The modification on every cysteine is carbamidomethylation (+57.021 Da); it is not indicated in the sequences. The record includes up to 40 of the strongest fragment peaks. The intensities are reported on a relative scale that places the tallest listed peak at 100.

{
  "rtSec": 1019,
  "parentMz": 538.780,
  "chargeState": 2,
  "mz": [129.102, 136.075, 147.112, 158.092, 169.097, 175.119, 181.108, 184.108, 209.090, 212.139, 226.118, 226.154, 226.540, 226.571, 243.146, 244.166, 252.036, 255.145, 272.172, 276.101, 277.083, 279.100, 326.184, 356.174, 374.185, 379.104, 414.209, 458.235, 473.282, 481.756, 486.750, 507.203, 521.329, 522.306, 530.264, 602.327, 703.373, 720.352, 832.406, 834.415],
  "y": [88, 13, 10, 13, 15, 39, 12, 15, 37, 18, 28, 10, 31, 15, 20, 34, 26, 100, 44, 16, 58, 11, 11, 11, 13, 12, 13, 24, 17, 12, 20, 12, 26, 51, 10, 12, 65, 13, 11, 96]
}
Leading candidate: NKMTEIGQR - 99%
Formula: C43H77N15O15S
Share of listed intensity explained: 31%
Bonds covered: 6 of 8
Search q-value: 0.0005
Protein: ABC-type Fe3+-hydroxamate transport system, periplasmic component (Ferpe_0795, H9UBL8)
Position in protein: 159-167
Neutral mass: 1075.545 Da
Assignments:
mz,ion
158.092,y_1-NH3
175.119,y_1
226.118,b_2-NH3
243.146,b_2
356.174,b_3-H2O
374.185,b_3
473.282,y_4
481.756,y_8^2
530.264,prec-NH3^2
602.327,y_5
703.373,y_6
834.415,y_7

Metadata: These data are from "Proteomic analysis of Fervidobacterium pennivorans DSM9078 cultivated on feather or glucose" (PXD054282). Taxon: Fervidobacterium pennivorans DSM 9078. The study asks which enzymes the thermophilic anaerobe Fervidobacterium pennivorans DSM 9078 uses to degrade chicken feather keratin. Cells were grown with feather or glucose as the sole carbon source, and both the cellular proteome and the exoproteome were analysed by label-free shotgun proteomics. Sample conditions: strain: DSM 9078; genome: CP003260. The peptides result from digestion with trypsin. The mass spectrometer was Orbitrap Exploris 480.